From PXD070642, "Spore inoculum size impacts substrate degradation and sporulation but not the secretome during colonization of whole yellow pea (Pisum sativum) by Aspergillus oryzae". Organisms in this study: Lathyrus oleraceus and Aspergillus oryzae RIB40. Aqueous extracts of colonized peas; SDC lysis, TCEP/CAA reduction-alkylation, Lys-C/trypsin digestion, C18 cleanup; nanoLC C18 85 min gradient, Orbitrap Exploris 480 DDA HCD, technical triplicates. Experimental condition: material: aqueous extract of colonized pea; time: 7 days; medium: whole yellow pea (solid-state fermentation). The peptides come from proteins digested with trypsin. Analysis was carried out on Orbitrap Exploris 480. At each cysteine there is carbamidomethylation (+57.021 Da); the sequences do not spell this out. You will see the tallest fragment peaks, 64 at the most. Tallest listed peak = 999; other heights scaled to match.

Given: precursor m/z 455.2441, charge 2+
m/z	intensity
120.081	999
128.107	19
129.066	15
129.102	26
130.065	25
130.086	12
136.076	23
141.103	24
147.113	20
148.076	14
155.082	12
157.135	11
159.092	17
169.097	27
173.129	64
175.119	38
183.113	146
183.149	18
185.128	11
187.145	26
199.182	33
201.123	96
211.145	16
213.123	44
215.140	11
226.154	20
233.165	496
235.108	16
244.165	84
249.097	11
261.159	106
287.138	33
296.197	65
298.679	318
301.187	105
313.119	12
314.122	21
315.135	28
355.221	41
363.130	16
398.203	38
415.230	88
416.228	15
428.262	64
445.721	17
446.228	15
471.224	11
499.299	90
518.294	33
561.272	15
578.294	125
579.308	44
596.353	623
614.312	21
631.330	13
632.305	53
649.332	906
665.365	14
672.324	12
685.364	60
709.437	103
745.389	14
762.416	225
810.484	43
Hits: {"FLAYNGPK": 0.99}
Modified residues: none; Chemical formula: C44H64N10O11; Monoisotopic mass: 908.4756 Da; Mass error: -2.1 ppm; Protein: Lactoylglutathione lyase (AO090003000140, Q2UM50); Protein positions: 49-56; Measured neutral mass: 908.474 Da; Residues whose order the peaks leave open: none
Ion assignments: 120.081 -> immonium F, 649.332 -> y6, 233.165 -> a2, 762.416 -> y7, 578.294 -> y5, 261.159 -> b2, 301.187 -> y3, 415.230 -> y4, 244.165 -> y2, 632.305 -> y6-NH3, 398.203 -> y4-NH3, 129.102 -> y1-H2O, 136.076 -> immonium Y, 226.154 -> y2-H2O, 147.113 -> y1, 235.108 -> internal AY, 561.272 -> y5-NH3, 745.389 -> y7-NH3, 130.086 -> y1-NH3, 155.082 -> internal GP, 185.128 -> internal LA, 157.135 -> internal LA-CO